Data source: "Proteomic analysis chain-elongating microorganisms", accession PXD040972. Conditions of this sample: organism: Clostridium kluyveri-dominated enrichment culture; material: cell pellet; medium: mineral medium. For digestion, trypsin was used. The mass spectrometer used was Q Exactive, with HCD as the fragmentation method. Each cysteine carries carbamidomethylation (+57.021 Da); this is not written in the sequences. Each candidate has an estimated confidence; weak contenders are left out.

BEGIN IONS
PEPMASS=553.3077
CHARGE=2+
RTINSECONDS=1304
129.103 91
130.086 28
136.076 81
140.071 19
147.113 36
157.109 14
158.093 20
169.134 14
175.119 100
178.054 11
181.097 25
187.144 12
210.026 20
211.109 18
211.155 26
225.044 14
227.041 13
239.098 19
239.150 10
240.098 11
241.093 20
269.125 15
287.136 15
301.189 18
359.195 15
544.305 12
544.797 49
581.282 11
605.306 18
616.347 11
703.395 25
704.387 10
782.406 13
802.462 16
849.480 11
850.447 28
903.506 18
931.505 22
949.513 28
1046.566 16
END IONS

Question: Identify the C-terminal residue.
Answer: Arginine (R)

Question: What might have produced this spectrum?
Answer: RVAYGVGVER (confidence 0.99)

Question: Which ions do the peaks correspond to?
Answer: Y immonium (136.076) | y1-H2O (157.109) | y1-NH3 (158.093) | y1 (175.119) | b2-NH3 (239.150) | y2-NH3 (287.136) | precursor-H2O^2 (544.305) | precursor-NH3^2 (544.797) | y6 (616.347) | b7 (703.395) | b8 (802.462) | y8 (850.447) | a9 (903.506) | b9 (931.505) | y9 (949.513)